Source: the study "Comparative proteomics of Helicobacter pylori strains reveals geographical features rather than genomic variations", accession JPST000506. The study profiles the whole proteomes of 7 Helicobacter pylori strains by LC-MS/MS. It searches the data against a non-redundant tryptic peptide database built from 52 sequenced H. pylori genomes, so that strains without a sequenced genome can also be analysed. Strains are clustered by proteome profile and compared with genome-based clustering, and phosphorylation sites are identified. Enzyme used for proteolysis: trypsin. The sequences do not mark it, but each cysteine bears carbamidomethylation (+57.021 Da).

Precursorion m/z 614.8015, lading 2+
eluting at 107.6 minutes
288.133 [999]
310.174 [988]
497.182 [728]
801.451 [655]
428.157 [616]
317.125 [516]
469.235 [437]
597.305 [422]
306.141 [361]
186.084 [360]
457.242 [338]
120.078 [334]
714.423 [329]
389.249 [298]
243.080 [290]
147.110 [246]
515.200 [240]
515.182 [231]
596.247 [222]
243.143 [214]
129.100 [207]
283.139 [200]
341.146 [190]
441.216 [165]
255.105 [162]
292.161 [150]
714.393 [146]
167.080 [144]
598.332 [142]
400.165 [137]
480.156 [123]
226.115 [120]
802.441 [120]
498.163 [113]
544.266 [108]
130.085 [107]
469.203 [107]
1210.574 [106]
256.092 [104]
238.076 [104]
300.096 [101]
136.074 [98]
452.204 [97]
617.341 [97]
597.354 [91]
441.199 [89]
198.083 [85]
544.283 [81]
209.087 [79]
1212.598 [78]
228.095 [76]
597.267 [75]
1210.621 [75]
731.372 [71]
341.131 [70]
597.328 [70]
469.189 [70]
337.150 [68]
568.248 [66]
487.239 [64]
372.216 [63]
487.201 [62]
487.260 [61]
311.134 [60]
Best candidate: [Gln->pyro-Glu]-QMGQSVPENKK
Confidence: secure
Modifications: cyclisation to pyroglutamate on the N-terminus; Calculated mass: 1227.5918 Da; Explained intensity: 38%; Bond coverage: 6 of 10; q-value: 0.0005; Protein: Chaperone protein HtpG (htpG, A0AAE7P6Z3); Protein positions: 551-561; Protein's organism: Helicobacter pylori; Precursor neutral mass: 1227.588 Da
Fragment matches:
288.133 [999] [unknown]
310.174 [988] [unknown]
497.182 [728] [b5-18]
801.451 [655] [y7]
428.157 [616] [b4]
317.125 [516] [internal MGQ]
469.235 [437] [unknown]
597.305 [422] [unknown]
306.141 [361] [unknown]
186.084 [360] [unknown]
457.242 [338] [unknown]
120.078 [334] [unknown]
714.423 [329] [y6]
389.249 [298] [y3]
243.080 [290] [b2]
147.110 [246] [y1]
515.200 [240] [b5]
515.182 [231] [unknown]
596.247 [222] [b6-18]
243.143 [214] [unknown]
129.100 [207] [y1-18]
283.139 [200] [unknown]
341.146 [190] [internal PEN]
441.216 [165] [unknown]
255.105 [162] [unknown]
292.161 [150] [unknown]
714.393 [146] [unknown]
167.080 [144] [unknown]
598.332 [142] [unknown]
400.165 [137] [a4]
480.156 [123] [unknown]
226.115 [120] [unknown]
802.441 [120] [unknown]
498.163 [113] [b5-17]
544.266 [108] [unknown]
130.085 [107] [y1-17]
469.203 [107] [unknown]
1210.574 [106] [unknown]
256.092 [104] [unknown]
238.076 [104] [unknown]
300.096 [101] [b3]
136.074 [98] [unknown]
452.204 [97] [unknown]
617.341 [97] [unknown]
597.354 [91] [unknown]
441.199 [89] [unknown]
198.083 [85] [unknown]
544.283 [81] [unknown]
209.087 [79] [unknown]
1212.598 [78] [unknown]
228.095 [76] [unknown]
597.267 [75] [unknown]
1210.621 [75] [unknown]
731.372 [71] [unknown]
341.131 [70] [unknown]
597.328 [70] [y5-18]
469.189 [70] [unknown]
337.150 [68] [unknown]
568.248 [66] [unknown]
487.239 [64] [unknown]
372.216 [63] [unknown]
487.201 [62] [unknown]
487.260 [61] [unknown]
311.134 [60] [unknown]